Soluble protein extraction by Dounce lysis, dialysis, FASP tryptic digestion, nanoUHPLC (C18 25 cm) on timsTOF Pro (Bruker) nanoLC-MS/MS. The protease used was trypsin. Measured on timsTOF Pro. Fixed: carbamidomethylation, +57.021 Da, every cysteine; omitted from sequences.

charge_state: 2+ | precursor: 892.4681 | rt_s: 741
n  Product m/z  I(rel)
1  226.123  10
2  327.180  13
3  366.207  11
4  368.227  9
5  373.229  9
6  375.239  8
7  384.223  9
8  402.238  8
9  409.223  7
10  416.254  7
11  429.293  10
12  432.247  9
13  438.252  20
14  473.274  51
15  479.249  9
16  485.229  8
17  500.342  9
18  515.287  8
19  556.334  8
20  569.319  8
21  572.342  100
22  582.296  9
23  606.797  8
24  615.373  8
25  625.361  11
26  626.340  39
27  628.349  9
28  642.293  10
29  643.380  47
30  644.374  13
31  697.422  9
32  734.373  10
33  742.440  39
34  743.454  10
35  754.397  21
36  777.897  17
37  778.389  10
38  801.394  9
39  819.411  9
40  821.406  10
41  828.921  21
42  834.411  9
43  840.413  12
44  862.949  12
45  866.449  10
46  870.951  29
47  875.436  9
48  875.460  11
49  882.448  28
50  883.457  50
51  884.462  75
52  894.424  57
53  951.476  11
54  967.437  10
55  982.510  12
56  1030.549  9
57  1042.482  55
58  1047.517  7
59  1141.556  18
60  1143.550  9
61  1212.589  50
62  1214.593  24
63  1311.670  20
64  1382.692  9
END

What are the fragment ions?
mz,ion
375.239,y3+ +SIR
569.319,y5+ +HG
626.340,y6+ +G
754.397,y7+ +Q
882.448,y8+ +Q
1042.482,y9+ +C
1141.556,y10+ +V
1212.589,y11+ +A
606.797,y11++
1311.670,y12+ +V
1382.692,y13+ +A
777.897,y15++ +AT
402.238,b4+
473.274,b5+ +A
572.342,b6+ +V
643.380,b7+ +A
742.440,b8+ +V
1030.549,b10+ +CQ
819.411,y16-H2O++
384.223,b4-H2O+
625.361,b7-H2O+
884.462,b9-H2O+
883.457,prec-H2O++

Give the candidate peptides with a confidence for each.
KTATAVAVCQQGHGSIR [very strong, 99%]

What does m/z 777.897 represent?
m/z 777.897 is identified as y15++, representing the last 15 residues (ATAVAVCQQGHGSIR), charge 2+.

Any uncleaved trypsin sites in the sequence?
1, on the C-terminal side of K1.

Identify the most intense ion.
For m/z 572.342, the assignment is b6+: the first 6 residues (KTATAV), charge 1+.

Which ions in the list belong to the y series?
y3, y5, y6, y7, y8, y9, y10, y11, y12, y13 and y15.